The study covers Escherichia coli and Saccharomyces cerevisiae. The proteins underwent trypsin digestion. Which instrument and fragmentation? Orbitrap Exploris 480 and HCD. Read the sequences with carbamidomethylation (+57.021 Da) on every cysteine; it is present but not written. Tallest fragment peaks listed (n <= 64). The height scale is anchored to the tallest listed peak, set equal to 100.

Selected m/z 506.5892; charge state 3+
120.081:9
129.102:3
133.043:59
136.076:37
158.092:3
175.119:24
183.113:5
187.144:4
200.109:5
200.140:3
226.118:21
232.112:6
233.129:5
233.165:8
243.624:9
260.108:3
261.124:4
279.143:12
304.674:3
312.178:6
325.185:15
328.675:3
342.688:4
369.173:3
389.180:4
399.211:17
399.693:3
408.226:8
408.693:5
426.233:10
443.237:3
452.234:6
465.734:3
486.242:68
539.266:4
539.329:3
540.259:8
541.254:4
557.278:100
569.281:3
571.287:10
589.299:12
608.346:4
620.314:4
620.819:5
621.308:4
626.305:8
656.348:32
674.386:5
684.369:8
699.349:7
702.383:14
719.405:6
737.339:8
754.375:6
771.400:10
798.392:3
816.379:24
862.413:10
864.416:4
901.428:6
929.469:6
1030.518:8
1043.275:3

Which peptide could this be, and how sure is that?
YPQVTLCVASSHR
Probability correct: 99%
Lower-ranked matches: none in contention

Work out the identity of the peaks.
133.043 -> imm(C(cam)) | 136.076 -> imm(Y) | 158.092 -> y1-NH3 | 175.119 -> y1 | 200.109 -> y3²⁺ | 226.118 -> int PQ | 232.112 -> int CV-CO | 233.129 -> a2 | 243.624 -> y4²⁺ | 260.108 -> int CV | 261.124 -> b2 | 279.143 -> y5²⁺ | 312.178 -> y2 | 325.185 -> int PQV | 328.675 -> y6²⁺ | 389.180 -> b3 | 399.211 -> y3 | 408.693 -> y7²⁺ | 426.233 -> int PQVT | 452.234 -> y12³⁺ | 486.242 -> y4 | 539.266 -> y5-H2O | 540.259 -> y5-NH3 | 557.278 -> y5 | 571.287 -> b5-H2O | 589.299 -> b5 | 620.314 -> y11-H2O²⁺ | 620.819 -> y11-H2O²⁺ 13C | 656.348 -> y6 | 674.386 -> a6 | 684.369 -> b6-H2O | 699.349 -> int PQVTLC | 702.383 -> b6 | 816.379 -> y7 | 862.413 -> b7 | 929.469 -> y8 | 1030.518 -> y9